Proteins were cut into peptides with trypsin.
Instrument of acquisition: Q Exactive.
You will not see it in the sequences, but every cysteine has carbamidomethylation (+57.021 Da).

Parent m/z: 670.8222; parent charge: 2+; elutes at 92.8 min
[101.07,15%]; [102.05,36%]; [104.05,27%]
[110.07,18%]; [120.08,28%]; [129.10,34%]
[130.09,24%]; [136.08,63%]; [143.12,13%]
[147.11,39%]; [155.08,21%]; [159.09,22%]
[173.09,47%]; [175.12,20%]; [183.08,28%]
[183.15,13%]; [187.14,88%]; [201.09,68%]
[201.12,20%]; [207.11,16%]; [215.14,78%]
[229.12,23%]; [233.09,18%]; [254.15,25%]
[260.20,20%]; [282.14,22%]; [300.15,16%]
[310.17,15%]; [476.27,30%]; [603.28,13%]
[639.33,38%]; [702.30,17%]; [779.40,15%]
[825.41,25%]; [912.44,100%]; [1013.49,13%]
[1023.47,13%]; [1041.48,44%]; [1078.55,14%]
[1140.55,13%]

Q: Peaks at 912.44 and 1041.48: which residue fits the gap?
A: The interval measures 129.04 and matches glutamate (E), residue mass 129.04.

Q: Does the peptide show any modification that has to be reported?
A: No, nothing to report.

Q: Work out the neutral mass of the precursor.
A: Take the m/z, subtract 1.00728, multiply what remains by 2, and you get 1339.630 Da.

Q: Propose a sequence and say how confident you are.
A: EAVESWYSEIK (0.99)

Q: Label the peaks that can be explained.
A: 102.05 (a1); 129.10 (y1-18); 130.09 (y1-17); 136.08 (Y immonium); 147.11 (y1); 159.09 (W immonium); 173.09 (a2); 183.08 (b2-18); 201.09 (b2); 201.12 (internal VE-28); 229.12 (internal VE); 260.20 (y2); 282.14 (b3-18); 300.15 (b3); 476.27 (y4); 639.33 (y5); 702.30 (b6); 825.41 (y6); 912.44 (y7); 1023.47 (y8-18); 1041.48 (y8); 1140.55 (y9)